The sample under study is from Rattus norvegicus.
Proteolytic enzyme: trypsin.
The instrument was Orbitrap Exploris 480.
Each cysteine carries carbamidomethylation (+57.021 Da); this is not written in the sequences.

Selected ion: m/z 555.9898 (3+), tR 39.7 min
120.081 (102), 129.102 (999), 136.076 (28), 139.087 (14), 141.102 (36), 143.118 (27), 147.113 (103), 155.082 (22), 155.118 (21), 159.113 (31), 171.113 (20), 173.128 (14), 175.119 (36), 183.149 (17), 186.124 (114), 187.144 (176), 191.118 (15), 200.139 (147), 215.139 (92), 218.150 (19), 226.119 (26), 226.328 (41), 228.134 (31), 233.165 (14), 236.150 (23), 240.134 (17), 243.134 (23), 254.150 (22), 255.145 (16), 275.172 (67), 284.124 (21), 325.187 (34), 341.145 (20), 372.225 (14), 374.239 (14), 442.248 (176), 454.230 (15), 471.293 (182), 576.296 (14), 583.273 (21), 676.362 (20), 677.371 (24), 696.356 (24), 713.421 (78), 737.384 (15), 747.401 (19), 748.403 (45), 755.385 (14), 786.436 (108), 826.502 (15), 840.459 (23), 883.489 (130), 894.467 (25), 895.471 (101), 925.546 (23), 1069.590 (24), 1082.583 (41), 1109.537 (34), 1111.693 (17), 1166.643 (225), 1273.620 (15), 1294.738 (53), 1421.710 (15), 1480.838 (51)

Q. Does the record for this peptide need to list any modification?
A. Modifications to report: none.

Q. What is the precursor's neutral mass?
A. In daltons, 1664.948, from (m/z − 1.00728) × 3.

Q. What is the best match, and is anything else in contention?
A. GKSVKPGEGLELPVGAK
Certainty: confident, 99%

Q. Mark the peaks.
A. 129.102 = y1-18, 147.113 = y1, 186.124 = b2, 200.139 = y2-18, 218.150 = y2, 228.134 = int VGA, 236.150 = y5^2+, 254.150 = int PVG, 255.145 = b3-18, 275.172 = y3, 284.124 = int PGE, 325.187 = int PVGA, 341.145 = int PGEG, 372.225 = b4, 374.239 = y4, 454.230 = int PGEGL, 471.293 = y5, 583.273 = int PGEGLE, 713.421 = y7, 826.502 = y8, 840.459 = b9, 1069.590 = y11, 1082.583 = b11, 1166.643 = y12, 1294.738 = y13, 1480.838 = y15

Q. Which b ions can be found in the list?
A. b2, b4, b9 and b11.

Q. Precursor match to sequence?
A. The deviation from the calculated m/z of 555.9893 is +0.9 ppm.